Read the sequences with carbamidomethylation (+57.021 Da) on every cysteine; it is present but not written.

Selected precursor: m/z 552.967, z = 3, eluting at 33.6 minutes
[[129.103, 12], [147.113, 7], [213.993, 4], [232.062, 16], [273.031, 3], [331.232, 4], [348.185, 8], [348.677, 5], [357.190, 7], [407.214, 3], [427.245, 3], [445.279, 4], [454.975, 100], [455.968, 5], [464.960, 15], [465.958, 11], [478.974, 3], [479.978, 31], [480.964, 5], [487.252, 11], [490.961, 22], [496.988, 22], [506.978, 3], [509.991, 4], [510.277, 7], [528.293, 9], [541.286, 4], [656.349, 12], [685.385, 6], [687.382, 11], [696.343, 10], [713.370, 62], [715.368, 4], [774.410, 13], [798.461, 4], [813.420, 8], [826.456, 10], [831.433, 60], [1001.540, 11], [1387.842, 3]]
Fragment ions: y1 = 147.11; y3 = 331.23; y4 = 445.28; y6 = 687.38; y7 = 774.41; y8 = 831.43; y10 = 1001.54; b4 = 427.25; b5 = 528.29; b6 = 656.35; b7 = 713.37; b7²⁺ = 357.19; b8 = 826.46; y1-H2O = 129.10; y8-H2O = 813.42; y8-H2O²⁺ = 407.21; b5-H2O = 510.28; b7-NH3 = 696.34; b7-H2O²⁺ = 348.19; b7-NH3²⁺ = 348.68; a8 = 798.46
Plausible peptides:
  QRAATQGLGSNQNALK - almost certain, 99%
Mods: none
Elemental formula: C67H117N25O24
Calculated mass: 1655.8703 Da
Matched intensity: 50%
From protein: Calpain-8 (CAPN8, A6NHC0)
Precursor neutral mass: 1655.879 Da

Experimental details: Sample organism: Homo sapiens. Cleaved with trypsin. Fragmented by HCD.